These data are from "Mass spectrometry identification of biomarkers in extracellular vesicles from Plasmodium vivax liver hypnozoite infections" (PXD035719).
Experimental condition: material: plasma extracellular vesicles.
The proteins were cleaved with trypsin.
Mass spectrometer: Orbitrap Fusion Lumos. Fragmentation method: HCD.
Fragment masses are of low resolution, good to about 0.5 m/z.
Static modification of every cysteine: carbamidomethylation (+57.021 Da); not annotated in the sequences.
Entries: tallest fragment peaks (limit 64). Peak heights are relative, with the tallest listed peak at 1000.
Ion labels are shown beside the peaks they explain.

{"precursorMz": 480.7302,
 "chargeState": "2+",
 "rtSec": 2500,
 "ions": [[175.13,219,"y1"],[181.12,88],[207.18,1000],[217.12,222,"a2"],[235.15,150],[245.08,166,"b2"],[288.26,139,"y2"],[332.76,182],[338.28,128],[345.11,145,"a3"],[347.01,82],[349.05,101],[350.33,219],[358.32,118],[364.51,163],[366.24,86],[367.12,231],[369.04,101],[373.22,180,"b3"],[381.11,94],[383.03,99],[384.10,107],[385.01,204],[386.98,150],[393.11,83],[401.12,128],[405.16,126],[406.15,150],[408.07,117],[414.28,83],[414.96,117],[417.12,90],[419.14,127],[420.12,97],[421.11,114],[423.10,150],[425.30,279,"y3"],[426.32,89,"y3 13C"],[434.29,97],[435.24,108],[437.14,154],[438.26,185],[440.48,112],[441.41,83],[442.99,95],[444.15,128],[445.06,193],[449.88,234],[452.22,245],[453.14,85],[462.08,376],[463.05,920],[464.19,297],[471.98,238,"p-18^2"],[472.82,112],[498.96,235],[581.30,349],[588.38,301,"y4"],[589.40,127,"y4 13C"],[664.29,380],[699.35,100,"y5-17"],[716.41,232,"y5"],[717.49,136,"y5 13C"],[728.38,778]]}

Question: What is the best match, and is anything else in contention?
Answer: DEQYHIR
Reliability: high

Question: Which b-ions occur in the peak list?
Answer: b2 and b3.

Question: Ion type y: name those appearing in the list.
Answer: y1, y2, y3, y4 and y5.

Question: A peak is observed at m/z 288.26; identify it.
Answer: The signal at m/z 288.26 is annotated y2: the last 2 residues (IR), charge 1+.